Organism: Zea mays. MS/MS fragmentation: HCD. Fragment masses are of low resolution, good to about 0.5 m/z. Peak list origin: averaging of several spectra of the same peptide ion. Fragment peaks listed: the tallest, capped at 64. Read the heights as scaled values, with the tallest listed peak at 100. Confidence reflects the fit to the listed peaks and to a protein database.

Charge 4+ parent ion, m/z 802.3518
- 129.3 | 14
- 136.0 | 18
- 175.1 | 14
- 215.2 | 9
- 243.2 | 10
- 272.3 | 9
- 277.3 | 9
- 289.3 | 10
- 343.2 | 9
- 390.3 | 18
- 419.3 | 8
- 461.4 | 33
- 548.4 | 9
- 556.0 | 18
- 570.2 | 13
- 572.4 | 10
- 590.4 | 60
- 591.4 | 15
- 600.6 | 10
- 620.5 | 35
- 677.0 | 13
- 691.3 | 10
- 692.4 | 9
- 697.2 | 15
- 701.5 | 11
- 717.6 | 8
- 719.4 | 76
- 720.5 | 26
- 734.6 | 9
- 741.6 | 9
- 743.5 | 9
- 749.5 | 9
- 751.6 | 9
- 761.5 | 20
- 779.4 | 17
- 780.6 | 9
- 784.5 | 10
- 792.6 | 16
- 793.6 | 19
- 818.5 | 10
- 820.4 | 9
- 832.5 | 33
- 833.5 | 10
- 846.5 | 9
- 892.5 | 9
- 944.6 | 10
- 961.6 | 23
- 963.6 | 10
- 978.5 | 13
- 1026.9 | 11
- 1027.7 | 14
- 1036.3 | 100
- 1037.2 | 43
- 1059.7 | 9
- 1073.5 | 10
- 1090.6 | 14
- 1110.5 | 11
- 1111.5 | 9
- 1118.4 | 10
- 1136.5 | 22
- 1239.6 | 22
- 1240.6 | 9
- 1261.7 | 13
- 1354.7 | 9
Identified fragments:
| m/z | ion |
|---|---|
| 175.1 | y1 +R |
| 289.3 | y2 +N |
| 390.3 | y3 +T |
| 461.4 | y4 +A |
| 590.4 | y5 +E |
| 719.4 | y6 +E |
| 832.5 | y7 +L |
| 961.6 | y8 +E |
| 1090.6 | y9 +E |
| 1354.7 | y11 +TY |
| 751.6 | y12^2+ +F |
| 1036.3 | y17^2+ |
| 691.3 | y17^3+ |
| 272.3 | b3 +VGD |
| 419.3 | b4 +M(+15.99) |
| 548.4 | b5 +E |
| 779.4 | b8 +SGS |
| 892.5 | b9 +I |
| 1136.5 | b11 +ED |
| 572.4 | y5-H2O |
| 944.6 | y8-NH3 |
| 1073.5 | y9-NH3 |
| 620.5 | y15-H2O^3+ |
| 591.4 | y5 M+1 |
| 720.5 | y6 M+1 |
| 780.6 | b8 M+1 |
| 833.5 | y7 M+1 |
Peptide: VGDM(+15.99)ESGSIEDPPTHHFTYEELEEATNR (0.99)
Modifications: oxidation on M4
Calculated mass: 3205.3782 Da
Explained intensity: 56%
Backbone bonds with an ion: 17 of 27
Stretches of unproven order: V1-D3, S6-S8, E10-D11, P12-H16, T18-Y19